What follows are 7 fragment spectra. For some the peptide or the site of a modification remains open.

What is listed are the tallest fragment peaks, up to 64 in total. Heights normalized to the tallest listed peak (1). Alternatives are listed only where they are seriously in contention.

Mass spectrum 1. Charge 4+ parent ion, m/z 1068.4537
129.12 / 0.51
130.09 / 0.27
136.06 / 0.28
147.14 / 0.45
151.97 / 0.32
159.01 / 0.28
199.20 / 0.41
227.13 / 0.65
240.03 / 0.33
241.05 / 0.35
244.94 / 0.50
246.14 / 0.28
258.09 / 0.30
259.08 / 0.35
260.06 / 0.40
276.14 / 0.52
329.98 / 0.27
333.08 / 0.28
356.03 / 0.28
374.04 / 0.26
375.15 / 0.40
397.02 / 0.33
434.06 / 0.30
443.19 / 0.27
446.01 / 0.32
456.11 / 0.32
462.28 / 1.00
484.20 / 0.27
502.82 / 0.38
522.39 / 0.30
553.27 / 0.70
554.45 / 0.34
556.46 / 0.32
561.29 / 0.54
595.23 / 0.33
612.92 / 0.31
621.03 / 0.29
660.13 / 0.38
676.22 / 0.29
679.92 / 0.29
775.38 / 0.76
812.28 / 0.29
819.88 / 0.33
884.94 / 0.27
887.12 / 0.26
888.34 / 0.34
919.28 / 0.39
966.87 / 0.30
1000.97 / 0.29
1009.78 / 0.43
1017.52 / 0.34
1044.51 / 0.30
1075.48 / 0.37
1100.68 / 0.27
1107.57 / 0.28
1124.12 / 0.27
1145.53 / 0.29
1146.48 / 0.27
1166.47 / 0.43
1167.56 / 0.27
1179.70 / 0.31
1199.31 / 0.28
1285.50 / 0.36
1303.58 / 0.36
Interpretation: unknown
Precursor neutral mass: 4269.786 Da

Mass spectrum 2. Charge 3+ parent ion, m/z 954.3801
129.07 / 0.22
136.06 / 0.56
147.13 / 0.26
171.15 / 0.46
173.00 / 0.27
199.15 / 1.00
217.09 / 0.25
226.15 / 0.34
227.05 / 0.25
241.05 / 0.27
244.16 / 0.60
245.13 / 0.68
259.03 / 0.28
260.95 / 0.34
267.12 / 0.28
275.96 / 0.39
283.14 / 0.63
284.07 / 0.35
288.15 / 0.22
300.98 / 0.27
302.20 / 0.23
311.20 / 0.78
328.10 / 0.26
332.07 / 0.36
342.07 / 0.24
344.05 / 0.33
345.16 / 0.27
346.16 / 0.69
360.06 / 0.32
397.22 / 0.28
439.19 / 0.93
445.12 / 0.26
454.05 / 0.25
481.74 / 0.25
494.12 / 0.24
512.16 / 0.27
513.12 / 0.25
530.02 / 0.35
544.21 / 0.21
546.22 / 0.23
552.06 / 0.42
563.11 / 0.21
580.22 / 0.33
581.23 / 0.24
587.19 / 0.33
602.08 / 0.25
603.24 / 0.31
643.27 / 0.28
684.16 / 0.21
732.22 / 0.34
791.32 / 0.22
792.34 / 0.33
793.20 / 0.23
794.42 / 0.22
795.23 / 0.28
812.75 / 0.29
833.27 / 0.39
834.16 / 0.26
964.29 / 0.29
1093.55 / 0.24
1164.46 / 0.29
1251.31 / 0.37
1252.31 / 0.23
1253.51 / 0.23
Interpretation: VVFLSDES[Phospho]S[Phospho]EDELSAEMTEEETPK (long shot); else VVFLS[Phospho]DES[Phospho]SEDELSAEMTEEETPK (long shot); else VVFLS[Phospho]DESS[Phospho]EDELSAEMTEEETPK (long shot); else VVFLSDESS[Phospho]EDELS[Phospho]AEMTEEETPK (long shot)
Protein: Condensin complex subunit 1 (Ncapd2, Q8K2Z4)
Precursor neutral mass: 2860.118 Da
Annotated peaks under the best match: 147.13: y1 | 244.16: y2 | 603.24: y5 | 732.22: y6 | 833.27: y7 | 964.29: y8 | 1093.55: y9 | 1164.46: y10 | 1251.31: y11 | 199.15: b2 | 346.16: b3 | 546.22: b5 | 1253.51: b10 | 129.07: y1-H2O | 226.15: y2-H2O | 643.27: b6-H2O | 171.15: a2 | 328.10: y3-NH3 or b3-H2O | 834.16: y7 isotope | 1252.31: y11 isotope

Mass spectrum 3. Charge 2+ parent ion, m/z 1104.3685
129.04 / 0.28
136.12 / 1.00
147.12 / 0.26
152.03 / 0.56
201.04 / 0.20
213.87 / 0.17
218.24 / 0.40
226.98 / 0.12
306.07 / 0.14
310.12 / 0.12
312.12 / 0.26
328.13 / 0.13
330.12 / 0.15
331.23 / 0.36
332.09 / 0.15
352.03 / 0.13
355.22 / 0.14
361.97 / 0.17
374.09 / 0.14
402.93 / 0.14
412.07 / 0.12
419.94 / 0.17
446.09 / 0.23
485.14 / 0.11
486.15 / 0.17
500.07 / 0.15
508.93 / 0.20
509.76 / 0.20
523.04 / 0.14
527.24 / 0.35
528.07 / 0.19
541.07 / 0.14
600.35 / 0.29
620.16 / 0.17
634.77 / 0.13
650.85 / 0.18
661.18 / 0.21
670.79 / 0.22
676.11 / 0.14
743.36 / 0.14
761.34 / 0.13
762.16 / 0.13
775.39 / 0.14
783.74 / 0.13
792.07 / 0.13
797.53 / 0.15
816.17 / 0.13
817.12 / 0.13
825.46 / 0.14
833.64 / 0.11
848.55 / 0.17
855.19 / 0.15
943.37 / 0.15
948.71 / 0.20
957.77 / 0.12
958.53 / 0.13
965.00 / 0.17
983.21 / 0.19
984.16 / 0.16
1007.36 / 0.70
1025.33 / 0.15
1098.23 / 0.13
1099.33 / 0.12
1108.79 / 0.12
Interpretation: GRES[Phospho]DEDTEDAS[Phospho]ET[Phospho]DLAK (likely); else GRES[Phospho]DEDT[Phospho]EDAS[Phospho]ETDLAK (long shot); else GRESDEDT[Phospho]EDAS[Phospho]ET[Phospho]DLAK (long shot)
Protein: Sin3 histone deacetylase corepressor complex component SDS3 (Suds3, Q8BR65)
Precursor neutral mass: 2206.722 Da
Annotated peaks under the best match: 147.12: y1 | 218.24: y2 | 331.23: y3 | 446.09: y4 | 213.87: b2 | 129.04: y1-H2O | 201.04: y2-NH3 | 412.07: b4-H3PO4 | 527.24: b5-H3PO4

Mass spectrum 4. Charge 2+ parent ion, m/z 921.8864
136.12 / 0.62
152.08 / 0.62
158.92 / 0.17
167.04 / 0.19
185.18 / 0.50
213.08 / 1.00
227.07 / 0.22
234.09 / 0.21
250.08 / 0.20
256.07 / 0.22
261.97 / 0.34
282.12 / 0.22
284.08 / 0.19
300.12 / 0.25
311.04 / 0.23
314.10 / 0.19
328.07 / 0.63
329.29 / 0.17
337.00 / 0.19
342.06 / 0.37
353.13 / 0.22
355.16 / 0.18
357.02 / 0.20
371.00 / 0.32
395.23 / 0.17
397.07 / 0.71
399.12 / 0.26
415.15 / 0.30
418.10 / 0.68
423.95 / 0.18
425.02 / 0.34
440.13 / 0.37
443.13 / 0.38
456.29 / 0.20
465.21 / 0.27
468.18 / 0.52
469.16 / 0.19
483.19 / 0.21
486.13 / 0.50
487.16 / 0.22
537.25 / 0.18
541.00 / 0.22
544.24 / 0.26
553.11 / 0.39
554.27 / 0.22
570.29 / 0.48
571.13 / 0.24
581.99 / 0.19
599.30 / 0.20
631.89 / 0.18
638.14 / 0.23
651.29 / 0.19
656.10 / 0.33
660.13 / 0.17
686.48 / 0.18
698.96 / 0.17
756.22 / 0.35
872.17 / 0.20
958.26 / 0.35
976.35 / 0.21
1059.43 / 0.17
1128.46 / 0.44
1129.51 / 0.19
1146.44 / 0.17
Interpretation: DPDSALGISDGETS[Phospho]PSSK (very likely); else DPDSALGISDGET[Phospho]SPSSK (long shot)
Calculated mass: 1841.7568 Da
Precursor mass error: +0.8 ppm
Protein: Cordon-bleu protein-like 1 (Cobll1, Q3UMF0)
Precursor neutral mass: 1841.758 Da
Annotated peaks under the best match: 234.09: y2 | 418.10: y4 | 872.17: y8 | 213.08: b2 | 328.07: b3 | 415.15: b4 | 486.13: b5 | 599.30: b6 | 656.10: b7 | 976.35: y10-H3PO4 | 1146.44: y12-H3PO4 | 397.07: b4-H2O | 468.18: b5-H2O | 638.14: b7-H2O | 185.18: a2 | 300.12: a3 | 469.16: b5-H2O isotope

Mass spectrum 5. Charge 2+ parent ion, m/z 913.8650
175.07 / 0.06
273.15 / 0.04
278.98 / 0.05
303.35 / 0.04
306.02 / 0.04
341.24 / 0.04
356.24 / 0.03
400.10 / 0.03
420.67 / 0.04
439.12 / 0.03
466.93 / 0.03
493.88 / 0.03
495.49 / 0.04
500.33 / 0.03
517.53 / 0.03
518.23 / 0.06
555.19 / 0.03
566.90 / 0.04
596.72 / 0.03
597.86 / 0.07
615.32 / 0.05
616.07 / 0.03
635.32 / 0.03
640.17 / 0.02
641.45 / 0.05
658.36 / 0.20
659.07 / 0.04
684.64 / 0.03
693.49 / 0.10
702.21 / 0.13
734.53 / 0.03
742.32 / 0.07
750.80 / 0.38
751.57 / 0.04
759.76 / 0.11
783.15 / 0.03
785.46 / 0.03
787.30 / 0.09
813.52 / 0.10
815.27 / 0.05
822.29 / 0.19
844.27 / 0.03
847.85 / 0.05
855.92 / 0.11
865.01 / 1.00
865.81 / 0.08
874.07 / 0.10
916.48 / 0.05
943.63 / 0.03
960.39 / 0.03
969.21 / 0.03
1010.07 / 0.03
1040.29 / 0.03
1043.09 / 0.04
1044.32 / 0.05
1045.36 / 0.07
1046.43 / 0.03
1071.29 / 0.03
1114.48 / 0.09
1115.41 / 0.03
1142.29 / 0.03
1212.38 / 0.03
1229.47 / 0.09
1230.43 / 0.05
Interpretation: IDDRDS[Phospho]EEEGPSNQR (near certain)
Calculated mass: 1825.7116 Da
Precursor mass error: +2.1 ppm
Protein: ATP-dependent RNA helicase DDX54 (Ddx54, Q8K4L0)
Precursor neutral mass: 1825.715 Da
Annotated peaks: 175.07: y1 | 658.36: y6 | 787.30: y7 | 916.48: y8 | 1045.36: y9 | 1212.38: y10 | 742.32: y12^2+ | 500.33: b4 | 1040.29: b8 | 400.10: y3-NH3 | 1114.48: y10-H3PO4 | 1229.47: y11-H3PO4 | 693.49: y12-H3PO4^2+ | 750.80: y13-H3PO4^2+ | 813.52: b7-H3PO4 | 1071.29: b9-H3PO4 | 865.01: prec-H3PO4^2+ | 1046.43: y9 isotope | 1115.41: y10-H3PO4 isotope | 1230.43: y11-H3PO4 isotope

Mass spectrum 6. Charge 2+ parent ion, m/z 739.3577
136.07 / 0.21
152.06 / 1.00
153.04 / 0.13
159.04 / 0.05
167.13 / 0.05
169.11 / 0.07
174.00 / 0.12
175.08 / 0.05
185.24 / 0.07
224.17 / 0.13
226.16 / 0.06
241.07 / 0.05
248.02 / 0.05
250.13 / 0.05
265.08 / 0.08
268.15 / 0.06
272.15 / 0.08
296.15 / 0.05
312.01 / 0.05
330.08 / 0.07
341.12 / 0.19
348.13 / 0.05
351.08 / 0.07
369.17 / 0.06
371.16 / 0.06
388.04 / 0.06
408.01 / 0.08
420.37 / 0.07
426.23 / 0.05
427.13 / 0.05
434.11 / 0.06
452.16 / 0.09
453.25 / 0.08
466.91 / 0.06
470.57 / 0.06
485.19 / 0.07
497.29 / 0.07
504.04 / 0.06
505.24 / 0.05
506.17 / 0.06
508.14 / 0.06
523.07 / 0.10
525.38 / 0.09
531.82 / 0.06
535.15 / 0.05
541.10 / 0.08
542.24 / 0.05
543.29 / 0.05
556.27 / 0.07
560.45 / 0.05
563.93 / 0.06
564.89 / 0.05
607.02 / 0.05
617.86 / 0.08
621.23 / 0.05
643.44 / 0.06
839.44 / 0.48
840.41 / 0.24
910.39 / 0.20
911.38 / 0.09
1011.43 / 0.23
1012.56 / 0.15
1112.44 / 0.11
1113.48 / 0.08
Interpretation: S[Phospho]PTTTAPVSAAAAPR (very likely)
Calculated mass: 1476.6974 Da
Precursor mass error: +2.3 ppm
Protein: ETS-related transcription factor Elf-2 (Elf2, Q9JHC9)
Precursor neutral mass: 1476.701 Da
Annotated peaks: 272.15: y2 | 485.19: y5 | 556.27: y6 | 839.44: y9 | 420.37: y9^2+ | 910.39: y10 | 1011.43: y11 | 506.17: y11^2+ | 1112.44: y12 | 265.08: b2 | 167.13: b2-H3PO4 | 268.15: b3-H3PO4 | 348.13: b3-H2O | 369.17: b4-H3PO4 | 541.10: b6-H3PO4 | 621.23: b6-H2O | 840.41: y9 isotope | 911.38: y10 isotope | 1012.56: y11 isotope | 1113.48: y12 isotope

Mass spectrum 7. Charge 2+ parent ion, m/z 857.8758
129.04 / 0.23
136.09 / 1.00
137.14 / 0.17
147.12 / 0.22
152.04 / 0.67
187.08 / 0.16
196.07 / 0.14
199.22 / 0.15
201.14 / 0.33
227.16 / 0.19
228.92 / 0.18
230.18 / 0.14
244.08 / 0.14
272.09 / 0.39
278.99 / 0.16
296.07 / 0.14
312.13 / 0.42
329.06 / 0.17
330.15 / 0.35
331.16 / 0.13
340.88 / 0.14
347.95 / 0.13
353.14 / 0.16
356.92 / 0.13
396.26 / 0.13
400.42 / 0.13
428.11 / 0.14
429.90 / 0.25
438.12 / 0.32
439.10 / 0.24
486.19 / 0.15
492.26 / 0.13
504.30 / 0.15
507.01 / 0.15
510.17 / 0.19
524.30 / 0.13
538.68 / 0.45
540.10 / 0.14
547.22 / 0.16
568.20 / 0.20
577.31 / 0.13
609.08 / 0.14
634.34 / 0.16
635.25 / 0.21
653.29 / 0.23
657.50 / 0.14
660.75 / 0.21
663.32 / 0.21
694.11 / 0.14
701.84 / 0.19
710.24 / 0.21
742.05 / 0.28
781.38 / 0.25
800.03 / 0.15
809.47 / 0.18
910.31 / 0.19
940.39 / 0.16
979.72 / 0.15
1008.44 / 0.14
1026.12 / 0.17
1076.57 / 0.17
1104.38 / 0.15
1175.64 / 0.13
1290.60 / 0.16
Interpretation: VETLS[Phospho]PEGALQAS[Phospho]PR (near certain)
Calculated mass: 1713.7376 Da
Precursor mass error: -0.3 ppm
Protein: Forkhead box protein C2 (Foxc2, Q61850)
Precursor neutral mass: 1713.737 Da
Annotated peaks: 272.09: y2 | 510.17: y4 | 1008.44: y9 | 228.92: b2 | 330.15: b3 | 540.10: y5-H3PO4 | 653.29: y6-H3PO4 | 781.38: y8-H3PO4 | 910.31: y9-H3PO4 | 312.13: b3-H2O | 609.08: b6-H3PO4 | 201.14: a2

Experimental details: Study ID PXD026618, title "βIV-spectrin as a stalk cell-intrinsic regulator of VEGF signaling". Organism(s): Mus musculus. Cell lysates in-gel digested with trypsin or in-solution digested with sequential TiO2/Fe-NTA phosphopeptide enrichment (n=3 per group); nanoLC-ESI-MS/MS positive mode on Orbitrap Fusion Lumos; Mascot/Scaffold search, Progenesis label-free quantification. Recorded on Orbitrap Fusion Lumos. Fragment tolerance: 0.5 m/z.